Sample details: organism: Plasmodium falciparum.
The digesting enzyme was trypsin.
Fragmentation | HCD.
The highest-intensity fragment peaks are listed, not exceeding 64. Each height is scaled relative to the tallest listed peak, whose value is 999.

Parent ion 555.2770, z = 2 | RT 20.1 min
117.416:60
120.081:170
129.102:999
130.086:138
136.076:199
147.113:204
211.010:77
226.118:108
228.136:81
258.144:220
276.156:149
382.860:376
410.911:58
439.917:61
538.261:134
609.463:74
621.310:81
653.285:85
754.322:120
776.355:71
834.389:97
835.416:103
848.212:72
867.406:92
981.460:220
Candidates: {"KNLTDFDEK": "leaning", "KNEFSVEEK": "doubtful"}
Peak identities (first sequence): Imm-F (120.081) | y1-H2O (129.102) | y1-NH3 (130.086) | y1 (147.113) | b2-NH3 (226.118) | internal NL (228.136) | y2-H2O (258.144) | y2 (276.156) | y4 (538.261) | y5 (653.285) | y6 (754.322) | b7 (834.389) | y7 (867.406) | y8 (981.460)